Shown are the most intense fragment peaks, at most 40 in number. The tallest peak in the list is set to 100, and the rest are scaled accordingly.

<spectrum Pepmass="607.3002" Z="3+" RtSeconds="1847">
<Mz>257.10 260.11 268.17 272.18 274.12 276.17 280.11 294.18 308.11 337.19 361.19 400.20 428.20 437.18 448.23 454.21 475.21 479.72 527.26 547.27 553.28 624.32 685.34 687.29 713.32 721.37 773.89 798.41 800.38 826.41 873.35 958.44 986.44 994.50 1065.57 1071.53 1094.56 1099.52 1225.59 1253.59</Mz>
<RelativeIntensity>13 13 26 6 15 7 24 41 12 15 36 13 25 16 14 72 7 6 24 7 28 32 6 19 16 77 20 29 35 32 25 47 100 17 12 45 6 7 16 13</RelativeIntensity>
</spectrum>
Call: IC(+57.02)TGRPDEGIPAVC(+57.02)FK
Estimated confidence: high, 99%
Other contenders: none in contention
PTMs: carbamidomethylation on C2 and carbamidomethylation on C14
Monoisotopic mass: 1818.8757 Da
Mass error: +1.7 ppm
Matched intensity: 70%
Bond coverage: 8 of 15
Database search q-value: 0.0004
Neutral mass: 1818.879 Da
Ion assignments: 260.11 internal VC(+57.02) | 268.17 internal GIP | 274.12 b2 | 276.17 y2-H2O | 280.11 internal C(+57.02)F-CO | 294.18 y2 | 308.11 internal C(+57.02)F | 361.19 y6++ | 428.20 internal PAVC(+57.02) | 437.18 y3-NH3 | 454.21 y3 | 475.21 internal C(+57.02)TGR | 553.28 y4 | 624.32 y5 | 721.37 y6 | 773.89 y14++ | 800.38 b7 | 958.44 a9 | 986.44 b9 | 1071.53 a10 | 1099.52 b10

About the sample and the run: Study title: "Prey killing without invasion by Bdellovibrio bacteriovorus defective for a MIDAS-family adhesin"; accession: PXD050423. Proteomics of empty E. coli prey bdelloplasts left after predation by a Bdellovibrio bacteriovorus mutant lacking the MIDAS adhesin gene bd0875. The aim was to show that predator proteins secreted during failed invasion remain in the dead prey. A single enriched sample was analysed. Sample conditions: organism: Escherichia coli prey with Bdellovibrio bacteriovorus predator; strain: B. bacteriovorus HD100 Δbd0875 on E. coli S17-1; material: empty bdelloplasts enriched by Percoll gradient; genotype: predator deletion of bd0875 (MIDAS adhesin). Protease for the digest: trypsin. Acquired on Q Exactive with HCD.